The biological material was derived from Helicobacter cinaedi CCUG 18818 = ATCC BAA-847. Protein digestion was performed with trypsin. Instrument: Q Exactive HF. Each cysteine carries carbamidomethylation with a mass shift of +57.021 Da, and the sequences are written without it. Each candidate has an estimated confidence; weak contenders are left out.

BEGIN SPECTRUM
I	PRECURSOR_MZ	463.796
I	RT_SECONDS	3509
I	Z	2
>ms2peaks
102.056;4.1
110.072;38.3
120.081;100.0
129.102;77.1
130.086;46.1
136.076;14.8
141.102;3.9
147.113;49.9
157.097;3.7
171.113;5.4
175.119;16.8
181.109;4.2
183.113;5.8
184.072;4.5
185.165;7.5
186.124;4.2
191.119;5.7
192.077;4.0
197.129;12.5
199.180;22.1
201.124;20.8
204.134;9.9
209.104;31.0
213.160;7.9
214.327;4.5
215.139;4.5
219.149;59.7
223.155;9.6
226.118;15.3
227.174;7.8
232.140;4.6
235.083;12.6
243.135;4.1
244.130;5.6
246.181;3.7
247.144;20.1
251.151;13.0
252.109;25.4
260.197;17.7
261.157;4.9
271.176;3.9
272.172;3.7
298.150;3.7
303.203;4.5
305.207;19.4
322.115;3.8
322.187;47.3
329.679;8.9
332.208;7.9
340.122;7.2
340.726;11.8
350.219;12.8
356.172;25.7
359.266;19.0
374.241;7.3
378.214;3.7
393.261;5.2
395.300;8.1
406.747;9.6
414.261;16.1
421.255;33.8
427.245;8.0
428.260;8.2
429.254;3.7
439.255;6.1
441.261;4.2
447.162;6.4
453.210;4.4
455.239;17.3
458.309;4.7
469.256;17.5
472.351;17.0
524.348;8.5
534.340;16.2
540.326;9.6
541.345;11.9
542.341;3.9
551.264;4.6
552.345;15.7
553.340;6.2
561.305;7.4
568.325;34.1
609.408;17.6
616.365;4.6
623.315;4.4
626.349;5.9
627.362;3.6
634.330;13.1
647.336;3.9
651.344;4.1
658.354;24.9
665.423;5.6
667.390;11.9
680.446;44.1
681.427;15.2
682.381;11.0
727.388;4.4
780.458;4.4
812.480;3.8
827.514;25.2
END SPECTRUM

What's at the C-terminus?
The residue is lysine (K).

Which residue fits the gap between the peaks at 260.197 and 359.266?
The two peaks differ by 99.069; this matches valine (V), residue mass 99.068.

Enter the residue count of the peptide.
8 residues.

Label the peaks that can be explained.
120.081 is imm(F); 129.102 is y1-H2O; 219.149 is a2; 147.113 is y1; 322.187 is internal-AHI; 130.086 is y1-NH3; 680.446 is y6; 110.072 is imm(H); 568.325 is b5; 421.255 is internal-AHIV; 209.104 is internal-AH; 356.172 is internal-FAH; 827.514 is y7; 247.144 is b2; 305.207 is y5^2; 359.266 is y3; 260.197 is y2; 609.408 is y5; 469.256 is internal-FAHI; 455.239 is b4; 472.351 is y4; 414.261 is y7^2; 251.151 is internal-HI; 350.219 is internal-HIV; 667.390 is b6; 340.726 is y6^2; 540.326 is a5; 223.155 is internal-HI-CO; 427.245 is a4; 213.160 is internal-IV; 185.165 is internal-IV-CO; 181.109 is internal-AH-CO

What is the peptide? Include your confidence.
1) VFAHIVLK - confident, 99%

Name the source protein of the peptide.
Uncharacterized protein (HCCG_00190, A0ABN0B8C0), residues 68 to 75 (shared; other genes: 1).

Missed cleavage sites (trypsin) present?
No site was missed.

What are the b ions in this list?
b2, b4, b5 and b6.

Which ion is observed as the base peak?
The peak at m/z 120.081 is imm(F): the immonium ion of phenylalanine.